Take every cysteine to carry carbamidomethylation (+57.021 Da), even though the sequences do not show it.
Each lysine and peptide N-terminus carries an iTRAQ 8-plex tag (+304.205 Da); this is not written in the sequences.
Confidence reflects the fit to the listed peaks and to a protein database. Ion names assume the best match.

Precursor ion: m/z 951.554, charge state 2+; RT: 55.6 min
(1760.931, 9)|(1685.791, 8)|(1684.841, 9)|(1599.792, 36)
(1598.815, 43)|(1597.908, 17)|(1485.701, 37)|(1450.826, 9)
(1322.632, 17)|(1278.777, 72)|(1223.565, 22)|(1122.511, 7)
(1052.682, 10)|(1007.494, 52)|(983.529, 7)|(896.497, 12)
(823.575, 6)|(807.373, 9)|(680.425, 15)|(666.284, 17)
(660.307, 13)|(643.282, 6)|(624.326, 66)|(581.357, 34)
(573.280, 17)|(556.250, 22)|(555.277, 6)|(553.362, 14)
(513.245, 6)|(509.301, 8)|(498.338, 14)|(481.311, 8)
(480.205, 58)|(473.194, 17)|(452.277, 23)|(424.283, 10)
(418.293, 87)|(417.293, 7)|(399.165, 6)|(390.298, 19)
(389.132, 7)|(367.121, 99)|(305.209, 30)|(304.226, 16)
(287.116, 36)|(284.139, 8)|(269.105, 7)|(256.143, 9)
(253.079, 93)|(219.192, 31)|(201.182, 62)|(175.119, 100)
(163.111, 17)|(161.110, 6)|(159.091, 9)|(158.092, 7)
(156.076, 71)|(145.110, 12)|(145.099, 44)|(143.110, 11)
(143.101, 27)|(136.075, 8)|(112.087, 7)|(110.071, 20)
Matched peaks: 175.119 = y1 +R | 498.338 = y4 +PLL | 823.575 = y7 +VIL | 1052.682 = y9 +TQ | 1278.777 = y11 +PE | 1450.826 = y13 +GD | 452.277 = b1 +F | 509.301 = b2 +G | 624.326 = b3 +D | 158.092 = y1-NH3 | 424.283 = a1 | 481.311 = a2 | 555.277 = int(PETQV) | 112.087 = imm R-NH3
What it could be:
1. FGDPETQVILPLLR, very high
Modifications: only the fixed ones
Formula: C81[13C]7H144N21[15N]O24
Theoretical neutral mass: 1901.0929 Da
Backbone bonds with an ion: 7 of 13
Organism: Penaeus vannamei
Probable co-eluting peptide: LYVTDSLFSPWDR, 2+, precursor 952.00. Ions: 573.280 = y4 | 581.357 = b2 | 660.307 = y5 | 680.425 = b3 | 807.373 = y6 | 896.497 = b5 | 983.529 = b6 | 1007.494 = y8 | 1122.511 = y9 | 1223.565 = y10 | 1322.632 = y11 | 1485.701 = y12

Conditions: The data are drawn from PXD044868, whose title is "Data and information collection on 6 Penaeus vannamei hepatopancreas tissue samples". The sample was sourced from Penaeus vannamei. enzyme=trypsin. The measurements were made on Q Exactive HF.